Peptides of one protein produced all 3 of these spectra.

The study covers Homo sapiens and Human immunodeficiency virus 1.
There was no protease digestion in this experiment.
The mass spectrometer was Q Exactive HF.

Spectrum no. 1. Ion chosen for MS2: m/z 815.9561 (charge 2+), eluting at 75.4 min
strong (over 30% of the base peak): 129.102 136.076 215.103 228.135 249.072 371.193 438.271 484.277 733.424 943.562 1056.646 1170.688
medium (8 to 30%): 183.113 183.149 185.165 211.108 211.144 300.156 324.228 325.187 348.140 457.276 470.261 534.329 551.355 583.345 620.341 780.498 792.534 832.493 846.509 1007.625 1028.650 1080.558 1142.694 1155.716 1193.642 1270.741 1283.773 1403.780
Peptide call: LNPLIKLSGAYLVDD, high, 99%
Identified fragments: imm Y (136.08), b2-NH3 (211.11), b2 (228.14), y2 (249.07), int(PLI) (324.23), b3 (325.19), y3 (348.14), b4 (438.27), b5-NH3 (534.33), b5 (551.36), b7 (792.53), b10 (1007.63), y10 (1080.56), a11 (1142.69), b11 (1170.69), y11 (1193.64), b12 (1283.77), y13 (1403.78)

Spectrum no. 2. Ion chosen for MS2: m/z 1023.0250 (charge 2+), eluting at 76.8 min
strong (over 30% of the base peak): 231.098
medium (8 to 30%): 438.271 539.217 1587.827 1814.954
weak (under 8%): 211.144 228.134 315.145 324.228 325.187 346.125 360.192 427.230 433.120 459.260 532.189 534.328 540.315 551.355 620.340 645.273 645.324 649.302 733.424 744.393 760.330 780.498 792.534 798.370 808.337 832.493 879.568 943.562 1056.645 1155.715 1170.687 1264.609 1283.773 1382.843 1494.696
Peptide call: LNPLIKLSGAYLVDDSDPD, high, 99%
Identified fragments: int(PL) (211.14), b2 (228.13), y2 (231.10), int(PLI) (324.23), b3 (325.19), y3 (346.13), int(DDSD) (433.12), b4 (438.27), b5-NH3 (534.33), b5 (551.36), b7 (792.53), b8 (879.57), b11 (1170.69), b12 (1283.77), b13 (1382.84), y14 (1494.70), b17 (1814.95)

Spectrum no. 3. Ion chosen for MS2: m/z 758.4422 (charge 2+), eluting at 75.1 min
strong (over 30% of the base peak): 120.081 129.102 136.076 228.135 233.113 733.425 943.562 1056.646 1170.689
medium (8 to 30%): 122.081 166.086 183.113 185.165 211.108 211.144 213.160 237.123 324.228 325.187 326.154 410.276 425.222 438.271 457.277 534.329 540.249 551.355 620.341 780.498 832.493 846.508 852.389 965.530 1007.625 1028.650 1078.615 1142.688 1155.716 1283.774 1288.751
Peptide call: LNPLIKLSGAYLVD, high, 99%
Identified fragments: imm Y (136.08), int(LV-CO) (185.17), b2-NH3 (211.11), int(PL) (211.14), int(LV) (213.16), b2 (228.14), y2 (233.11), int(PLI) (324.23), b3 (325.19), a4 (410.28), b4 (438.27), b5-NH3 (534.33), b5 (551.36), y9 (965.53), b10 (1007.63), y10 (1078.62), a11 (1142.69), b11 (1170.69), b12 (1283.77), y12 (1288.75)

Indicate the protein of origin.
Cation-independent mannose-6-phosphate receptor (IGF2R, P11717, Homo sapiens).